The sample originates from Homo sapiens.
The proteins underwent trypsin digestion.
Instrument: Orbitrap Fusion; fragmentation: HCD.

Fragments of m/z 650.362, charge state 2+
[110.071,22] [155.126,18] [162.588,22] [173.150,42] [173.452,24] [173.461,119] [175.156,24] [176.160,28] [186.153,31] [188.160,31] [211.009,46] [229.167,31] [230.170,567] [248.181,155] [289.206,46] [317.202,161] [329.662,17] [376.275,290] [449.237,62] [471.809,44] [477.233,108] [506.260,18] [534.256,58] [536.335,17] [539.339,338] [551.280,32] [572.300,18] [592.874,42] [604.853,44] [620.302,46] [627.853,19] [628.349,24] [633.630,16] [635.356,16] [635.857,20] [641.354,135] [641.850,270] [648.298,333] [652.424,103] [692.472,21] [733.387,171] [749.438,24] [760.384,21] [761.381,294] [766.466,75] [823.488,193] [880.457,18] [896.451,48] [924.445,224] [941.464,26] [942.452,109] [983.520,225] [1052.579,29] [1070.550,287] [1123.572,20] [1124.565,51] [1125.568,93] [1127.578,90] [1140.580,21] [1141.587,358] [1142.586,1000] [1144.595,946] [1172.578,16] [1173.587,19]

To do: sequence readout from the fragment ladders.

Neutral mass 1298.709 Da (precursor m/z 650.362, 2+).

In the y series, reading runs from the C-terminus and begins at water plus a proton (19.018):
y1 376.275: +357.257 = K(+229.16)
y2 539.339: +163.064 = Y
y3 652.424: +113.085 = L/I
y4 766.466: +114.042 = N
y5 823.488: +57.022 = G
y6 983.520: +160.032 = C(+57.02)
Delta (MH+ - last y): 316.20 = S with the terminal +229.16

b series (read from the N-terminus; start 1.007, a proton):
b1 317.202: +316.195 = S with the terminal +229.16
b2 477.233: +160.031 = C(+57.02)
b3 534.256: +57.023 = G
b4 648.298: +114.042 = N
b5 761.381: +113.083 = L/I
b6 924.445: +163.064 = Y
Delta (MH+ - H2O - last b): 357.26 = K(+229.16)

Peptide matched to the spectrum: (tmt)-SC(cam)GNIYK(tmt), computed mass 1298.706 Da. Telling L from I takes more than these masses.

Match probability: 99%
Peak assignments: intact tag 230.170, a1 289.206, b1 317.202, y1 376.275, a2 449.237, b2 477.233, a3 506.260, b3 534.256, y2 539.339, a4 620.302, precursor-H2O^2 641.354, precursor-NH3^2 641.850, b4 648.298, y3 652.424, a5 733.387, y4-NH3 749.438, b5 761.381, y4 766.466, y5 823.488, a6 896.451, b6 924.445, y6 983.520